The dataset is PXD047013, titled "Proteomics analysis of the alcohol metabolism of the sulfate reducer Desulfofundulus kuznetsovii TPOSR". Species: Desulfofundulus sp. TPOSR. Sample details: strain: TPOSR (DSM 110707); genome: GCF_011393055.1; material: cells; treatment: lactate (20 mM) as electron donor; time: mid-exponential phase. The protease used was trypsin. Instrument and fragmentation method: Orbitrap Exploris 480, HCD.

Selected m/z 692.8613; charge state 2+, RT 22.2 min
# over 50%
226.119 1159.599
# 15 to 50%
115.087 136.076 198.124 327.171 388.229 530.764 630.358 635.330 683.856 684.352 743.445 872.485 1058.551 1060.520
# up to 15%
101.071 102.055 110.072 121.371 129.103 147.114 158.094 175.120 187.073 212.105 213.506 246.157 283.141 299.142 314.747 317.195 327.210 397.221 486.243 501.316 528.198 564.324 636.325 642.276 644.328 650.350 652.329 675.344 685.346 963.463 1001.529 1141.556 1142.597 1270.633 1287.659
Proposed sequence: PQTGEEIEIAAAR (0.99)
Mods: none
Molecular formula: C58H97N17O22
Monoisotopic mass: 1383.6994 Da
Mass error: +6.2 ppm
Matched intensity: 73%
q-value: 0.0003
Neutral mass: 1383.708 Da
Order not fixed by the main ion series: none
Peak labels:
* 101.071 = imm Q
* 102.055 = imm E
* 158.094 = y1-NH3
* 175.120 = y1
* 187.073 = int GE
* 198.124 = a2
* 226.119 = b2
* 246.157 = y2
* 317.195 = y3
* 327.171 = b3
* 388.229 = y4
* 501.316 = y5
* 630.358 = y6
* 635.330 = y12-H2O++
* 642.276 = b6
* 644.328 = y12++
* 683.856 = prec-H2O++
* 684.352 = prec-NH3++
* 743.445 = y7
* 872.485 = y8
* 1001.529 = y9
* 1058.551 = y10
* 1159.599 = y11
* 1270.633 = y12-NH3
* 1287.659 = y12